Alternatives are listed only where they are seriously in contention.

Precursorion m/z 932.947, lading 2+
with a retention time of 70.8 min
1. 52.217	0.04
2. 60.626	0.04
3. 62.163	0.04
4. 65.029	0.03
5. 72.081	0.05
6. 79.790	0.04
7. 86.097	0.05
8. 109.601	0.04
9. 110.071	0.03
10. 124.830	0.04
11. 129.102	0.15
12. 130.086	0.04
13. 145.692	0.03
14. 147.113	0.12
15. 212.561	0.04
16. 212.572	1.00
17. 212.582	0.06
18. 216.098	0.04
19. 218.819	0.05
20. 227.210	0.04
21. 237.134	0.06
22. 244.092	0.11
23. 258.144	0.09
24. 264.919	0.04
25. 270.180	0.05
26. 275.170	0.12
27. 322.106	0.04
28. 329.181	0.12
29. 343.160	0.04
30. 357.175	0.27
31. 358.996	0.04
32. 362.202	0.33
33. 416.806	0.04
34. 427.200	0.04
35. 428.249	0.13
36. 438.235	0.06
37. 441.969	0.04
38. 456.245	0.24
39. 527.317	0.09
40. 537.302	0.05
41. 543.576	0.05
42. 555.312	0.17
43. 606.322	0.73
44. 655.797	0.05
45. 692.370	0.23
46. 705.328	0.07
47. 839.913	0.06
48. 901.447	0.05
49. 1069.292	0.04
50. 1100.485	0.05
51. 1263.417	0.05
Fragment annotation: 147.113 -> y1, 275.170 -> y2, 362.202 -> y3, 606.322 -> y5, 655.797 -> y11 2+, 705.328 -> y12 2+, 839.913 -> y15 2+, 244.092 -> b3, 357.175 -> b4, 456.245 -> b5, 555.312 -> b6, 692.370 -> b7, 129.102 -> y1-H2O, 130.086 -> y1-NH3, 258.144 -> y2-NH3, 438.235 -> b5-H2O, 537.302 -> b6-H2O, 216.098 -> a3, 329.181 -> a4, 428.249 -> a5, 527.317 -> a6, 237.134 -> internal-VH, 270.180 -> internal-GLV, 72.081 -> imm. V, 86.097 -> imm. L/I, 110.071 -> imm. H
Likeliest peptide: GEGLVVHSM(+15.99)FGEPFSQK, probability 0.99
PTMs: oxidation on M9
Elemental formula: C83H125N21O26S
Protein's organism: Cryptococcus neoformans
Order not fixed by the main ion series: G1-E2, S8-E12, P13-F14

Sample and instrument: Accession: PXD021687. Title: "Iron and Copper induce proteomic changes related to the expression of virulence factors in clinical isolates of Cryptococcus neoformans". The sample material stems from Cryptococcus neoformans VNI. Cells were broken by bead beating in lysis buffer and the cytoplasmic extract was cleaned on a concentrator gel. Proteins were reduced, alkylated and digested in-gel with trypsin. Label-free nanoLC-MS/MS was run on an EASY-nLC1000 with a Q Exactive HF. The sample: strain: clinical isolate 2807 (VNI); material: cytoplasmic protein extract of yeast cells; medium: minimal medium. The sample was digested using trypsin. Instrument = Q Exactive HF.